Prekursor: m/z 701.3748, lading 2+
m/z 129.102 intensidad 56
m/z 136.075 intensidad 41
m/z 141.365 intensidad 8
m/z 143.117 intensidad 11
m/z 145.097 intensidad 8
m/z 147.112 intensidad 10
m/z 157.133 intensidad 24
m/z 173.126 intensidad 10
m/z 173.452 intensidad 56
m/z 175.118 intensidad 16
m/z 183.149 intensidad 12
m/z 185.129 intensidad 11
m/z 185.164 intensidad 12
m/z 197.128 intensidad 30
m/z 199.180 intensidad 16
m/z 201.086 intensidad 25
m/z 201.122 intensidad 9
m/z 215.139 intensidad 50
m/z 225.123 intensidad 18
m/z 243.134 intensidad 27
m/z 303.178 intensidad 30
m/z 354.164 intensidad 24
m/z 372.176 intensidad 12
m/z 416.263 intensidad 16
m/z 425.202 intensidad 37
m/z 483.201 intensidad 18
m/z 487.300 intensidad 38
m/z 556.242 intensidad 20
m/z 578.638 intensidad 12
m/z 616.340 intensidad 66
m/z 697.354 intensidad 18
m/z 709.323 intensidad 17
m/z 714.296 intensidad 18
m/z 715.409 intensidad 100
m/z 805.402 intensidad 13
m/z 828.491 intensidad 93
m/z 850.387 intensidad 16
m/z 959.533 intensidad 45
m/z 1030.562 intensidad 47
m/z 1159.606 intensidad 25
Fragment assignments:
y7	715.409
y8	828.491
y6	616.340
a2	215.139
y10	1030.562
y9	959.533
y5	487.300
b4-18	425.202
y3	303.178
b2	243.134
int. EA	201.086
y11	1159.606
int. AL-28	157.133
b3-18	354.164
b5-18	556.242
b2-18	225.123
y4	416.263
y1	175.118
b3	372.176
int. AL	185.129
Possible sequences:
* ELEAMLVEALAGR [almost certain]
Formula: C60H104N16O20S | Precursor mass error: +1.2 ppm | Bonds covered: 10 of 12 | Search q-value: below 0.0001 | Protein match: ATP-dependent zinc metalloprotease FtsH (ftsH, C0CXD4) | Residues: 481-493 | Protein's organism: [Clostridium] asparagiforme | Stretches of unproven order: E1-L2, A11-G12

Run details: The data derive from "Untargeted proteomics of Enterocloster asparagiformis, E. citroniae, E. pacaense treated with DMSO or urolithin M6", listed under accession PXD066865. Sample conditions: material: cell lysate; treatment: vehicle (DMSO); time: 4 h. Protein digestion was performed with trypsin. Note that the instrument was Orbitrap Fusion.